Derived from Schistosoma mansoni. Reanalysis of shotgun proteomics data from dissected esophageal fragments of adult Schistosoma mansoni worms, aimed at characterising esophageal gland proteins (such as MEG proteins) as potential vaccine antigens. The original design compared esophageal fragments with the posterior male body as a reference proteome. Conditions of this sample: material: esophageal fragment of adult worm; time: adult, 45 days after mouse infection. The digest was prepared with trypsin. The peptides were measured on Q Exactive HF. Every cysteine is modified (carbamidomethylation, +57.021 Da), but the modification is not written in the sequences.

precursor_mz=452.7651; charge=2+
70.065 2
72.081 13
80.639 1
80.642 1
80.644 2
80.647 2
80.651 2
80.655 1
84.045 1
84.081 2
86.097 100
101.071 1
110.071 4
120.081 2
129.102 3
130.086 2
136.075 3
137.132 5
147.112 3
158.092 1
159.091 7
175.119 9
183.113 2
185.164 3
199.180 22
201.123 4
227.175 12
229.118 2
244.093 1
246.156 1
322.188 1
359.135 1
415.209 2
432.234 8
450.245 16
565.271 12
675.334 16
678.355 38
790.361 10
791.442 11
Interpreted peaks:
86.097,imm L/I
678.355,y5+
199.180,a2+
450.245,y3+
227.175,b2+
565.271,y4+
791.442,y6+
175.119,y1+
432.234,y3-H2O+
201.123,int LD-CO
229.118,int LD
120.081,imm F
84.045,imm Q-NH3
158.092,y1-NH3+
101.071,imm Q
322.188,y2+
244.093,int DQ
ID: ILLDQFR
P(correct): 99%
Could also be: none in contention
Error: -2.4 ppm; Matched intensity: 73%; Backbone bonds with an ion: 6 of 6; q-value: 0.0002; Protein: Putative calmodulin; Similar to 16 kDa calcium-binding protein (G4VR57); Species: Schistosoma mansoni